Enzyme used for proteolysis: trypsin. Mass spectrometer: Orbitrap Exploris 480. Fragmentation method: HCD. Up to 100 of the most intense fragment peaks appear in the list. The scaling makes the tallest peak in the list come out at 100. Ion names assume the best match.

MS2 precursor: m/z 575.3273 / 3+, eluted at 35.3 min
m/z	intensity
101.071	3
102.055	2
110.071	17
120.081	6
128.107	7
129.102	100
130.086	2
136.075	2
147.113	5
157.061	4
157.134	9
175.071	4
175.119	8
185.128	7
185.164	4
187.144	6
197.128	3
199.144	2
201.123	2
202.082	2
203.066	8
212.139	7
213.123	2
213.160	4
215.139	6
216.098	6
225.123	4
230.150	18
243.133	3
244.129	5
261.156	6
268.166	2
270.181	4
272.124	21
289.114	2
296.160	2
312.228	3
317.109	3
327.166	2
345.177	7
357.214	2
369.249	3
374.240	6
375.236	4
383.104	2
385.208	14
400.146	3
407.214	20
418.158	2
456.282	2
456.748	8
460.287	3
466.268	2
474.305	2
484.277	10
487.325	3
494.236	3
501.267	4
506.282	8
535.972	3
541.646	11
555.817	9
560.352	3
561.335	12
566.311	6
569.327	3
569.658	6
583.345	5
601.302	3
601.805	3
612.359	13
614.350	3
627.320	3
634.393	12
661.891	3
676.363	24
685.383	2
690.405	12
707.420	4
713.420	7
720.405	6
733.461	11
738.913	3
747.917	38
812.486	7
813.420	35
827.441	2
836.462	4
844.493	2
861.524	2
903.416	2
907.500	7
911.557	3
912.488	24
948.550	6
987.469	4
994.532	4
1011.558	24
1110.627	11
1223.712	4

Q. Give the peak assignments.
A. 110.071 is H immonium; 157.134 is internal-LA-CO; 175.119 is y1; 185.128 is internal-LA; 185.164 is internal-VL-CO; 187.144 is internal-TL-CO; 197.128 is internal-TL-H2O; 199.144 is internal-VV; 212.139 is b2-H2O; 213.123 is b2-NH3; 213.160 is internal-VL; 215.139 is internal-TL; 230.150 is b2; 244.129 is internal-KD; 270.181 is internal-GVL; 272.124 is internal-DGV; 312.228 is internal-VLV; 327.166 is b3-H2O; 345.177 is b3; 357.214 is b7²⁺; 369.249 is internal-GVLV; 385.208 is internal-DGVL; 407.214 is y7²⁺; 456.282 is b9²⁺; 456.748 is y8²⁺; 460.287 is y4; 501.267 is b5; 506.282 is y9²⁺; 541.646 is y15³⁺; 555.817 is y10²⁺; 561.335 is y5; 569.327 is prec-H2O³⁺; 569.658 is prec-NH3³⁺; 612.359 is y11²⁺; 614.350 is b6; 661.891 is y12²⁺; 676.363 is y6; 690.405 is y13²⁺; 713.420 is b7; 738.913 is y14-H2O²⁺; 747.917 is y14²⁺; 812.486 is b8; 813.420 is y7; 911.557 is b9; 912.488 is y8; 994.532 is y9-NH3; 1011.558 is y9; 1110.627 is y10; 1223.712 is y11

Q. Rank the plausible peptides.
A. TKDGVLVVVHDTTLAR
Estimated confidence: confident
Could also be: none close
Probably mixed in: SDSQVFILNK (2+, m/z 575.81): 147.113 is y1; 203.066 is b2; 261.156 is y2; 374.240 is y3; 418.158 is b4; 487.325 is y4; 634.393 is y5; 733.461 is y6; 861.524 is y7; 948.550 is y8